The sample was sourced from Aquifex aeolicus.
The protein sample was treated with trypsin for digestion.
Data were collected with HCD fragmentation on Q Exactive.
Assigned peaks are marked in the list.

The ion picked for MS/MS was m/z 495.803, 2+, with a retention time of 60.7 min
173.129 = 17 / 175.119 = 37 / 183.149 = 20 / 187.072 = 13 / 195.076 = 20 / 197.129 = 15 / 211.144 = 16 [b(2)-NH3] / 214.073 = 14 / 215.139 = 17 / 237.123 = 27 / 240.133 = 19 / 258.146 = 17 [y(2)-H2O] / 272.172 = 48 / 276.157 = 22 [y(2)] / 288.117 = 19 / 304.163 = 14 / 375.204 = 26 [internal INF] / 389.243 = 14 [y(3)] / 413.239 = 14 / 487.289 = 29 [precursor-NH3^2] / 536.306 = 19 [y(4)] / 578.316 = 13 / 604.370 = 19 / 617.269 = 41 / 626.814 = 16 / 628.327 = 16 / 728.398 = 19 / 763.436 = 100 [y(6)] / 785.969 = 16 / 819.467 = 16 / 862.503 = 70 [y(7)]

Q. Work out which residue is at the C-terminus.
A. Lysine (K)

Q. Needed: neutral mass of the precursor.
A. 989.591 Da, where the mass equals 2 times (m/z − 1.00728).

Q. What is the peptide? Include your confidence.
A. KVINFLEK, 99%

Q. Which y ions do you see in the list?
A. y2, y3, y4, y6 and y7.

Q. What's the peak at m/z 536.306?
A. m/z 536.306 is labelled y(4), which refers to the last 4 residues (FLEK), charge 1+.

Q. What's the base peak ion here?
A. At m/z 763.436: y(6), corresponding to the last 6 residues (INFLEK), charge 1+.